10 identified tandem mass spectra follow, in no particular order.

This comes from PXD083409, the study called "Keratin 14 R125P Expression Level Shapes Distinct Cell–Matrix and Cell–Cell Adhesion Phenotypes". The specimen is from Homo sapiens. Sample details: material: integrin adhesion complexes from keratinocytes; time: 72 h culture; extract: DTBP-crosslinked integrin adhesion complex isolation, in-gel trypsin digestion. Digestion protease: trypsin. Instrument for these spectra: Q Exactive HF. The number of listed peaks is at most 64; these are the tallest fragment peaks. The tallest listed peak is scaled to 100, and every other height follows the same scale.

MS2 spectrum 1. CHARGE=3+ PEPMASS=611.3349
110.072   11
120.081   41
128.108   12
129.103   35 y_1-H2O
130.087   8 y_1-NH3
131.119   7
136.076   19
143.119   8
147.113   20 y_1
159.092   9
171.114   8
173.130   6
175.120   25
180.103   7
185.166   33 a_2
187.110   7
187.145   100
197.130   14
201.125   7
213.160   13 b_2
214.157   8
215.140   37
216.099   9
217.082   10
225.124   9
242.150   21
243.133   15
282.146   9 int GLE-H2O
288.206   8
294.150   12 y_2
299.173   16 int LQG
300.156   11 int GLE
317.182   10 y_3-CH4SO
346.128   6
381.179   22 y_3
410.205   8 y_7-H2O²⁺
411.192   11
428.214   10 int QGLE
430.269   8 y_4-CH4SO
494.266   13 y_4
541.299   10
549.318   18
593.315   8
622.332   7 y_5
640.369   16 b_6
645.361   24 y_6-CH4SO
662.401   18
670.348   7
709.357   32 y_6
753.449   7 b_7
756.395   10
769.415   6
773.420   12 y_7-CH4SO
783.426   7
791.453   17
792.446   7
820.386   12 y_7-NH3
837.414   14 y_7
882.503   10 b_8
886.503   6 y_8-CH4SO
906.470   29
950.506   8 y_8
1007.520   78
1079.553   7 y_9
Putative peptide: VLQGLEIELQSQLSM(+15.99)K
P(correct): 0.99
Elemental formula: C79H138N20O27S
Monoisotopic mass: 1830.9761 Da
Error: +3.7 ppm
Backbone bonds with an ion: 11 of 15
Measured neutral mass: 1830.983 Da

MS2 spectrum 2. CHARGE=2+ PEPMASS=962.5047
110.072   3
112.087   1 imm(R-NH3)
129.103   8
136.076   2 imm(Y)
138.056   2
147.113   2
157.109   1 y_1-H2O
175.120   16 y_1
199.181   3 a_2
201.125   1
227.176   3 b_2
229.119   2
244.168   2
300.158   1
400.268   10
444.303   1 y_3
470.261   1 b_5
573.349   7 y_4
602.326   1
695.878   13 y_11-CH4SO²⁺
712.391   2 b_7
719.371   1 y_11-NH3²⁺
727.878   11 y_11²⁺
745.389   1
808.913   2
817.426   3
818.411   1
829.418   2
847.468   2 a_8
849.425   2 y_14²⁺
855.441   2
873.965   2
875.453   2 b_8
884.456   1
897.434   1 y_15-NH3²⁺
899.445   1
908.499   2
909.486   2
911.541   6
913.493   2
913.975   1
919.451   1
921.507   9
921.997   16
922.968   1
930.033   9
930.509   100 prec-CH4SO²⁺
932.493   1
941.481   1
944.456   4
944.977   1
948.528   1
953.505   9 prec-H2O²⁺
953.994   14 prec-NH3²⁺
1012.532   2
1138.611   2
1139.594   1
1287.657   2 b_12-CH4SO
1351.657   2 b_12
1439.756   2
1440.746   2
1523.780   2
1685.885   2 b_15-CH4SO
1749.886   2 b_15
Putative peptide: ILAGDKNYITM(+15.99)DELRR
P(correct): 0.90
Elemental formula: C82H138N24O27S
Monoisotopic mass: 1922.9884 Da
Error: +3.4 ppm
Backbone bonds with an ion: 7 of 15
Measured neutral mass: 1922.995 Da

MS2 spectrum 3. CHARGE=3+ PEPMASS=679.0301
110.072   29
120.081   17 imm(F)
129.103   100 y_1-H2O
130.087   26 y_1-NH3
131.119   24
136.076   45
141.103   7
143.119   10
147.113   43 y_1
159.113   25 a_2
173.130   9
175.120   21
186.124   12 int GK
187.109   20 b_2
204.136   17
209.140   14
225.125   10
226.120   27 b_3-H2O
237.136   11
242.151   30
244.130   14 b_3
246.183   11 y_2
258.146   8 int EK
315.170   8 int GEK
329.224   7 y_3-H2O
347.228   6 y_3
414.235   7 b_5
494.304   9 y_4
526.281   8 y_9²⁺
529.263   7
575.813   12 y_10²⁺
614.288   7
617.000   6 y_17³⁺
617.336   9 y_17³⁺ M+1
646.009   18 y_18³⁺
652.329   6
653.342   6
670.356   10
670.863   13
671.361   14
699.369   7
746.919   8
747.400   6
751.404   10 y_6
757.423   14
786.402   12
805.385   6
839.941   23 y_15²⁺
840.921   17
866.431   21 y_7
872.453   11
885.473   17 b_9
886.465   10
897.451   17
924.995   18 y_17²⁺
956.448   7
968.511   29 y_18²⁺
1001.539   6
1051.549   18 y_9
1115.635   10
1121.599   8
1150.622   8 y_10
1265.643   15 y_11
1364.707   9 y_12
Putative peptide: VSGLGEKVDVGKDQEFTVK
P(correct): 0.99
Elemental formula: C89H147N23O31
Monoisotopic mass: 2034.0633 Da
Error: +2.5 ppm
Backbone bonds with an ion: 15 of 18
Measured neutral mass: 2034.068 Da

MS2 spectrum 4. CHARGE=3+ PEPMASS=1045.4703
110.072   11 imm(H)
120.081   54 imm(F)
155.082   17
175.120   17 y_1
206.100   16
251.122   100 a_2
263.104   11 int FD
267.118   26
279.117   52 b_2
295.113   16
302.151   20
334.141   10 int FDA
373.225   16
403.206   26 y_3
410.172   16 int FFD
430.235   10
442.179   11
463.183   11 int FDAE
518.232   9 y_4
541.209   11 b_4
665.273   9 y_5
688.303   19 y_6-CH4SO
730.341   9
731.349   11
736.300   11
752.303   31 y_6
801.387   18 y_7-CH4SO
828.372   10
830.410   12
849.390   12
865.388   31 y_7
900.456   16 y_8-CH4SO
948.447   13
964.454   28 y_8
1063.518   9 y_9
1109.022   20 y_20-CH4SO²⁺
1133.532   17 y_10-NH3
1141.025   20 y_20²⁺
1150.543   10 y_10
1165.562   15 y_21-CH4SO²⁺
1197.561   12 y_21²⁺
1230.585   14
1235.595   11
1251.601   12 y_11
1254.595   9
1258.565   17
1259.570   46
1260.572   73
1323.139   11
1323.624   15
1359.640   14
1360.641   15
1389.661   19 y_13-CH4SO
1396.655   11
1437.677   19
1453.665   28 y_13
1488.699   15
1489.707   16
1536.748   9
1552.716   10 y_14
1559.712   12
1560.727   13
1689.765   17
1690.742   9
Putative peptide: MFFDAELSQM(+15.99)QTHVSDTSVVLSM(+15.99)DNNR
P(correct): 0.99
Elemental formula: C130H204N36O48S3
Monoisotopic mass: 3133.3791 Da
Error: +3.2 ppm
Backbone bonds with an ion: 16 of 26
Measured neutral mass: 3133.389 Da

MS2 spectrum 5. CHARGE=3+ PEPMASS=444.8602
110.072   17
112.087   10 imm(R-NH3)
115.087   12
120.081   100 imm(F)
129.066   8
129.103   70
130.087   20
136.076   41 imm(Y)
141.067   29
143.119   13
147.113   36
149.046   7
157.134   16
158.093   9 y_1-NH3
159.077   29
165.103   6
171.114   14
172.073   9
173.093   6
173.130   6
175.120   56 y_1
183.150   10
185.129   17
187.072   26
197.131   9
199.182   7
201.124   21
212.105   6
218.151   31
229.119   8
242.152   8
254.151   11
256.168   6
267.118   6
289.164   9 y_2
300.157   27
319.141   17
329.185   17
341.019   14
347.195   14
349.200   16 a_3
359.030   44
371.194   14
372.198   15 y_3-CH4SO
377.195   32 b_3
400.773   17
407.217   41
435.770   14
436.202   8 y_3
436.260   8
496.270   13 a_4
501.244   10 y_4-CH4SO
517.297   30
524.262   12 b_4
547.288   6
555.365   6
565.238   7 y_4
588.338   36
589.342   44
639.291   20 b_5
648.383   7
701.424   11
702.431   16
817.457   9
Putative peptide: RGYFDEEM(+15.99)NR
P(correct): 0.99
Elemental formula: C55H81N17O20S
Monoisotopic mass: 1331.5564 Da
Error: +1.7 ppm
Backbone bonds with an ion: 7 of 9
Measured neutral mass: 1331.559 Da

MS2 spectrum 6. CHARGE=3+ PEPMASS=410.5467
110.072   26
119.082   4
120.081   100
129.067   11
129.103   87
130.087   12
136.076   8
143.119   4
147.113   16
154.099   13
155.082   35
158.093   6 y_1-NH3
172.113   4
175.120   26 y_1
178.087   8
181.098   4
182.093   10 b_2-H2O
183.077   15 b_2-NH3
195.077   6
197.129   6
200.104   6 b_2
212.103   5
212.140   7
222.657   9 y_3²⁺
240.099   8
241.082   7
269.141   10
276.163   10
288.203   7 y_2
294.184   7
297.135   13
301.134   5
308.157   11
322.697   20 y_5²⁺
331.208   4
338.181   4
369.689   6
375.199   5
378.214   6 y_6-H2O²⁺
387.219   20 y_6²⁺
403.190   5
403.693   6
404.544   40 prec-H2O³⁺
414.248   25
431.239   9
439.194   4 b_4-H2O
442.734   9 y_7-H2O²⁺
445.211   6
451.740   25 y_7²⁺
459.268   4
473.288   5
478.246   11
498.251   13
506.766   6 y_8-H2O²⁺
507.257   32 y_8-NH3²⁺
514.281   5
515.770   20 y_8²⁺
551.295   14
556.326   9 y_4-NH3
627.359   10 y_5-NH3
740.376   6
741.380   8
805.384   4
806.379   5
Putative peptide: QAQEEAERLR
P(correct): 0.99
Elemental formula: C49H84N18O19
Monoisotopic mass: 1228.6160 Da
Error: +1.8 ppm
Backbone bonds with an ion: 7 of 9
Measured neutral mass: 1228.618 Da

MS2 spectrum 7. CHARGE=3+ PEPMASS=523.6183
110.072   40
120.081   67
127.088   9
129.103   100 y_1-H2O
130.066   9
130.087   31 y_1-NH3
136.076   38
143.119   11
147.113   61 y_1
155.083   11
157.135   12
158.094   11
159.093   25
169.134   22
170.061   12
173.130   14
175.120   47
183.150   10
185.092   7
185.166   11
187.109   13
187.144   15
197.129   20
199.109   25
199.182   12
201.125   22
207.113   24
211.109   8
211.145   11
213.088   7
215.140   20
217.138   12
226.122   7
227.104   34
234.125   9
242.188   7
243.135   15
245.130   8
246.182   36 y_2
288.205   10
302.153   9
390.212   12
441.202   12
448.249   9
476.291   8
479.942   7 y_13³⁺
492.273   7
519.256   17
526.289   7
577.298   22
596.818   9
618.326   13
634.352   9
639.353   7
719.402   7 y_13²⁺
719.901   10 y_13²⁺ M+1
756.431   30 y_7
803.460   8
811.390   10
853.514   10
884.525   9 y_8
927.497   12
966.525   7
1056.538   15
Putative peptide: MPEVDLKGPQIDVK
P(correct): 0.90
Elemental formula: C69H117N17O22S
Monoisotopic mass: 1567.8280 Da
Error: +3.2 ppm
Backbone bonds with an ion: 5 of 13
Measured neutral mass: 1567.833 Da

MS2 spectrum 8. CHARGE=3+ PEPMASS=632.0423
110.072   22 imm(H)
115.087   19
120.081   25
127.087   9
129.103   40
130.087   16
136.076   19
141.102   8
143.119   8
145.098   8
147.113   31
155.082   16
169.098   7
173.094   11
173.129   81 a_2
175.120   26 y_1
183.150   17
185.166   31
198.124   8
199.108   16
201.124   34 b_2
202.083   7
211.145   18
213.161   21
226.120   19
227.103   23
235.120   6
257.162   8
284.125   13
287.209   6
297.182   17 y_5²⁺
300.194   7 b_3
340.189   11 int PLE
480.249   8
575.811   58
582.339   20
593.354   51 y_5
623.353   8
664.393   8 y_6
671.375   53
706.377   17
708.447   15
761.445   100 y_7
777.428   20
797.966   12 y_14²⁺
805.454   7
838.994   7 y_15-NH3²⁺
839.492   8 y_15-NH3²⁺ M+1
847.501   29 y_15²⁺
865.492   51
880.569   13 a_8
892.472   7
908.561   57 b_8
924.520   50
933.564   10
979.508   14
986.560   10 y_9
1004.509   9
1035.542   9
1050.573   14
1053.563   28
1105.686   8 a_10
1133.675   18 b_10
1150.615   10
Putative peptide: SIVIRPLEPQPAPHLAR
P(correct): 0.90
Elemental formula: C86H144N26O22
Monoisotopic mass: 1893.0949 Da
Error: +5.4 ppm
Backbone bonds with an ion: 7 of 16
Measured neutral mass: 1893.105 Da

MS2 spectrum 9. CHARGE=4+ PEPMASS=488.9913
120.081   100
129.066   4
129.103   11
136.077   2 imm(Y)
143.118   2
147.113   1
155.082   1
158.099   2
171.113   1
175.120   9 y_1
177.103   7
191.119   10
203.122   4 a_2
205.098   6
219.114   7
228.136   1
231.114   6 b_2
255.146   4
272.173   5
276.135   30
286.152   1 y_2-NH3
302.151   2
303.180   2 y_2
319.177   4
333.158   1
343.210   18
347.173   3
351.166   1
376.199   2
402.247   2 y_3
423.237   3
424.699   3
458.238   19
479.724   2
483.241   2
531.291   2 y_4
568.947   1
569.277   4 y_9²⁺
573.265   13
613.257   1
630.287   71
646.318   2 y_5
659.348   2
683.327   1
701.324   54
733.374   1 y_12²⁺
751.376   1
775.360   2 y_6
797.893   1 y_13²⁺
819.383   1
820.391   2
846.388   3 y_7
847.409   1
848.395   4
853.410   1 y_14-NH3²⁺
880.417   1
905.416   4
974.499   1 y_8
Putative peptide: MVQEAEKYKAEDEVQR
P(correct): 0.90
Elemental formula: C82H133N23O30S
Monoisotopic mass: 1951.9309 Da
Error: +2.6 ppm
Backbone bonds with an ion: 12 of 15
Measured neutral mass: 1951.936 Da

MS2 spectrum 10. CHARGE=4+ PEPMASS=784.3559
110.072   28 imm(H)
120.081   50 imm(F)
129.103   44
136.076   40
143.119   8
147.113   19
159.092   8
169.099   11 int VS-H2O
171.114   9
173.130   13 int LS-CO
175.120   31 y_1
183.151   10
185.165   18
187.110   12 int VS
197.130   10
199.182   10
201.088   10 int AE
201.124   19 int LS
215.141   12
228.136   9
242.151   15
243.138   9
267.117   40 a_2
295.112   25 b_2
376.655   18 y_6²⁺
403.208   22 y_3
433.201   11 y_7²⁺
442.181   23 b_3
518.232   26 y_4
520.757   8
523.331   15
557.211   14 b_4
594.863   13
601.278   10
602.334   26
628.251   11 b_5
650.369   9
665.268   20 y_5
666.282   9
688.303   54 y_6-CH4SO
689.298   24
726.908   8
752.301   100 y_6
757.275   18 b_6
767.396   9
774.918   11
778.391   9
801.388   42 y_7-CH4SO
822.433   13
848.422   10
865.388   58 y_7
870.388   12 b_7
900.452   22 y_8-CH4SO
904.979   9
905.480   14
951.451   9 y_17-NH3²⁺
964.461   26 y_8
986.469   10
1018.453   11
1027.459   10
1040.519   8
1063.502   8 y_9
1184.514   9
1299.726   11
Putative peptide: M(+15.99)FFDAELSQMQTHVSDTSVVLSM(+15.99)DNNR
P(correct): 0.99
Elemental formula: C130H204N36O48S3
Monoisotopic mass: 3133.3791 Da
Error: +4.9 ppm
Backbone bonds with an ion: 14 of 26
Measured neutral mass: 3133.394 Da